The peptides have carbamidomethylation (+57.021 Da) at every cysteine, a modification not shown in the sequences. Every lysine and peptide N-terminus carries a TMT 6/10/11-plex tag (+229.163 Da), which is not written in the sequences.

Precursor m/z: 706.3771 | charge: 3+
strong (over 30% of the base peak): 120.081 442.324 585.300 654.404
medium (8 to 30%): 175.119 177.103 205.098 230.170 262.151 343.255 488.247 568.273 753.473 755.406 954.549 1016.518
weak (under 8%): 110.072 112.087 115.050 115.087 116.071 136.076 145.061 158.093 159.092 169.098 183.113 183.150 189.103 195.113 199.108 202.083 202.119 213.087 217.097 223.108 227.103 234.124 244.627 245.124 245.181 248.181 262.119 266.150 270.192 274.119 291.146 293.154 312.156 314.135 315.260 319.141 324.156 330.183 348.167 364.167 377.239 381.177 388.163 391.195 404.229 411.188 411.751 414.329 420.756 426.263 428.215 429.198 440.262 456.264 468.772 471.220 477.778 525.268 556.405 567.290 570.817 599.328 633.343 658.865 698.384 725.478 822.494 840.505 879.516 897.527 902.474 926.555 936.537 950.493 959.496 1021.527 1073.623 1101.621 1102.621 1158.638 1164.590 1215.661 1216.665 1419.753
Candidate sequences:
#1 LVPDVSGGFGGFGLPPESR (prob. 99%)
Mods: only the fixed ones; Molecular formula: C94[13C]4H150N23[15N]O28; Calculated monoisotopic mass: 2116.1156 Da; Intensity explained: 84%; Bond coverage: 17 of 18; Residues the ladder does not order: P3-D4
Assigned peaks: 120.081: imm. F | 585.300: y5+ | 654.404: b4+ | 442.324: b2+ | 343.255: b1+ | 262.151: y2+ | 954.549: b8+ | 755.406: y7+ | 488.247: y4+ | 753.473: b5+ | 568.273: y5-NH3+ | 230.170: tag ion | 1016.518: y10+ | 175.119: y1+ | 177.103: internal GF-CO | 205.098: internal GF | 293.154: y5++ | 262.119: internal GGF | 414.329: a2+ | 471.220: y4-NH3+ | 959.496: y9+ | 840.505: b6+ | 315.260: a1+ | 213.087: internal PD | 324.156: internal PPE | 202.083: internal SGG | 902.474: y8+ | 227.103: internal PE | 698.384: y6+ | 1216.665: b11+ iso1 | 897.527: b7+ | 319.141: internal GGFG | 567.290: y5-H2O+ | 1215.661: b11+ | 199.108: internal PE-CO | 158.093: y1-NH3+ | 244.627: y4++ | 145.061: internal SG | 314.135: internal PES | 195.113: internal PP | 725.478: a5+ | 391.195: y3+ | 926.555: a8+ | 115.050: internal GG | 312.156: internal VPD | 411.188: internal PPES | 822.494: b6-H2O+ | 112.087: imm. R-NH3 | 936.537: b8-H2O+ | 1419.753: b13+ | 245.124: y2-NH3+ | 1102.621: b9+ iso1 | 1073.623: a9+ | 1101.621: b9+ | 1158.638: b10+ | 879.516: b7-H2O+

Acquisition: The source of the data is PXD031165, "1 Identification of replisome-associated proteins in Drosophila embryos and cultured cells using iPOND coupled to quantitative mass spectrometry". Sampled organism(s): Drosophila melanogaster. Recorded for this sample: extract: iPOND streptavidin pull-down of EdU-labelled nascent chromatin; multiplexed conditions: EdU pulse and thymidine chase replicates. Proteolytic enzyme: trypsin. Spectra were acquired by HCD fragmentation.